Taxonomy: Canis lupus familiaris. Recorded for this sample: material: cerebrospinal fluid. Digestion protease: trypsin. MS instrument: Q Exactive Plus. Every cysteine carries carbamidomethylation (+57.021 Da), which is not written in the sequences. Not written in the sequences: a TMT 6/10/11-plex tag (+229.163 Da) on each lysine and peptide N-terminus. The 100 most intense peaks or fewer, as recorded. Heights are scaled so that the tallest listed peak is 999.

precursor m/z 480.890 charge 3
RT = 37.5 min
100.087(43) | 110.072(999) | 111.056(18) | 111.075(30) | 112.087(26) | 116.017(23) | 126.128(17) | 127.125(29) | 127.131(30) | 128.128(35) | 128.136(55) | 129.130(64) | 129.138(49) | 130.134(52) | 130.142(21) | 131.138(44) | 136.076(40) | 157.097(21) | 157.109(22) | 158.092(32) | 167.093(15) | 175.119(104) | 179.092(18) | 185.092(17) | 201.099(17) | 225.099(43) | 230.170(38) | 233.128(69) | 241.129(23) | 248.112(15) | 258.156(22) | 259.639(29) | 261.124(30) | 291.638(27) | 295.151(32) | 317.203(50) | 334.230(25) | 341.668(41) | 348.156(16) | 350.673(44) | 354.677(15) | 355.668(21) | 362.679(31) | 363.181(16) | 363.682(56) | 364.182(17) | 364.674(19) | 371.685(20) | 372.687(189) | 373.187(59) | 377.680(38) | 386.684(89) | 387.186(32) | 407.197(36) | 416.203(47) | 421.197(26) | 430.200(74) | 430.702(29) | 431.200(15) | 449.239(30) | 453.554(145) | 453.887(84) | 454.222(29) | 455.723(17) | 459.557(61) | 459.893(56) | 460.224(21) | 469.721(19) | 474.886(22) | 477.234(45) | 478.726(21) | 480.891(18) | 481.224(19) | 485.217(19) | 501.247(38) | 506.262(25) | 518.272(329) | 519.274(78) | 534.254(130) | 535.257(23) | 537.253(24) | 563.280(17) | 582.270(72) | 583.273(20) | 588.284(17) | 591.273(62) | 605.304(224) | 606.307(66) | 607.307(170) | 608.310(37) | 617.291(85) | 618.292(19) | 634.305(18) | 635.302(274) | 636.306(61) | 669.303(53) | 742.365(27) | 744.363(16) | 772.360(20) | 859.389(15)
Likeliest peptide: SCGTHSPYM[+15.9949]R (99%)
Molecular formula: C56[13C]4H94N17[15N]O19S2
Calculated monoisotopic mass: 1439.6489 Da
Bonds covered: 8 of 9
Species: Canis lupus
Identified fragments: 175.119 is y1, 485.217 is y3, 582.270 is y4, 291.638 is y4²⁺, 669.303 is y5, 317.203 is b1, 477.234 is b2, 534.254 is b3, 635.302 is b4, 772.360 is b5, 386.684 is b5²⁺, 859.389 is b6, 430.200 is b6²⁺, 478.726 is b7²⁺, 157.109 is y1-H2O, 158.092 is y1-NH3, 258.156 is y2-CH4SO, 518.272 is y4-CH4SO, 259.639 is y4-CH4SO²⁺, 605.304 is y5-CH4SO, 742.365 is y6-CH4SO, 617.291 is b4-H2O, 377.680 is b5-H2O²⁺, 421.197 is b6-H2O²⁺, 469.721 is b7-H2O²⁺, 449.239 is a2, 506.262 is a3, 607.307 is a4, 744.363 is a5, 459.557 is prec-CH4SO³⁺, 474.886 is prec-H2O³⁺, 480.891 is prec³⁺, 157.097 is int SP-CO, 185.092 is int SP, 225.099 is int HS, 233.128 is int PY-CO, 261.124 is int PY, 348.156 is int SPY, 110.072 is Imm-H, 112.087 is Imm-R-NH3, 136.076 is Imm-Y, 230.170 is tag ion, 126.128 is reporter, 127.125 is reporter, 127.131 is reporter, 128.128 is reporter, 128.136 is reporter, 129.130 is reporter, 129.138 is reporter, 130.134 is reporter, 130.142 is reporter, 131.138 is reporter, 111.075 is Imm-H M+1, 387.186 is b5²⁺ M+1, 430.702 is b6²⁺ M+1, 431.200 is b6²⁺ M+2, 459.893 is prec-CH4SO³⁺ M+1, 460.224 is prec-CH4SO³⁺ M+2, 481.224 is prec³⁺ M+1, 519.274 is y4-CH4SO M+1, 535.257 is b3 M+1, 583.273 is y4 M+1, 606.307 is y5-CH4SO M+1, 608.310 is a4 M+1, 618.292 is b4-H2O M+1, 636.306 is b4 M+1